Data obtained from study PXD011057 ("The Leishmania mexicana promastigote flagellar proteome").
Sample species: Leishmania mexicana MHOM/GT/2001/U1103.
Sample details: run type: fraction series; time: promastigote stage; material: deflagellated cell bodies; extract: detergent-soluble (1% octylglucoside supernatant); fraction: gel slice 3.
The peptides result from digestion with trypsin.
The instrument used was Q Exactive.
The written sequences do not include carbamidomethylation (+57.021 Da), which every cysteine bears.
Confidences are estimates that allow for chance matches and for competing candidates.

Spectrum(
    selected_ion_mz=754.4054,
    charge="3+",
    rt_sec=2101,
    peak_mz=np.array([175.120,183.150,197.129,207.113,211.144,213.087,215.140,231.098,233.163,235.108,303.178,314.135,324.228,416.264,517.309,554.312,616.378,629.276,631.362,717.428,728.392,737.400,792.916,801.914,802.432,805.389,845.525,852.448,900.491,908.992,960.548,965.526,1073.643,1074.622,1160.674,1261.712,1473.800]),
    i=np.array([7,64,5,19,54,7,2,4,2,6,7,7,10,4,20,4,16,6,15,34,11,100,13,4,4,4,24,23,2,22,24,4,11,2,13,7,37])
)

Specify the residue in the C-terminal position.
R, arginine.

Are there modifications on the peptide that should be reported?
Nope.

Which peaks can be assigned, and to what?
y1 at 175.120 | y3 at 303.178 | y4 at 416.264 | y5 at 517.309 | y6 at 616.378 | y7 at 717.428 | y8 at 845.525 | y9 at 960.548 | y10 at 1073.643 | y11 at 1160.674 | y12 at 1261.712 | y12^2+ at 631.362 | y14 at 1473.800 | y14^2+ at 737.400 | y15^2+ at 801.914 | y16^2+ at 852.448 | y17^2+ at 908.992 | y18^2+ at 965.526 | b2 at 235.108 | y14-H2O^2+ at 728.392 | y15-H2O^2+ at 792.916 | a2 at 207.113 | internal PL-CO at 183.150 | internal LT-H2O at 197.129 | internal PL at 211.144 | internal PD at 213.087 | internal LT at 215.140 | internal TE at 231.098 | internal PDT at 314.135 | internal PLL at 324.228 | internal PDTSLD at 629.276

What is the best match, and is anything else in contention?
{"YAPLLTEPDTSLDKTVTIAGR": "near certain, 99%"}

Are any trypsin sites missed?
1, after K14.

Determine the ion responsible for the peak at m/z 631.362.
It is y12^2+ at m/z 631.362: the last 12 residues (TSLDKTVTIAGR), charge 2+.